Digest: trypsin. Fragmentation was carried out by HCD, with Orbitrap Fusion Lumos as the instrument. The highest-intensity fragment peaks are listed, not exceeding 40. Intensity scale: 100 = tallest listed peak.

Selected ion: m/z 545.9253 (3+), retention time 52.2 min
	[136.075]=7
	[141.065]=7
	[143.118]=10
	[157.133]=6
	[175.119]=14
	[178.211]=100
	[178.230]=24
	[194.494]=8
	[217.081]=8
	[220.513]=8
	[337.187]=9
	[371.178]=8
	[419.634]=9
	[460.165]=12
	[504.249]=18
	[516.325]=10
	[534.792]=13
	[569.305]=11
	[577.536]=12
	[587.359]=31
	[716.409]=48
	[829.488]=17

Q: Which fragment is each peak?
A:
- y1+, 175.119
- b4+, 460.165
- y3+, 516.325
- y4+, 587.359
- y5+, 716.409
- y6+, 829.488

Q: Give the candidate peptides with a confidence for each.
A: NC[Carbamidomethyl]GQMSEIEAK[GG]VR
Match confidence: 99%
Other candidates: -

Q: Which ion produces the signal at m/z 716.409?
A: The peak at m/z 716.409 is assigned to y5+, which represents the last 5 residues (EAKVR), charge 1+.

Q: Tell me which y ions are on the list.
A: y1, y3, y4, y5 and y6.

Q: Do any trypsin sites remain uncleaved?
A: There are none.

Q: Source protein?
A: Talin-1 (TLN1, Q9Y490), residues 285 to 297.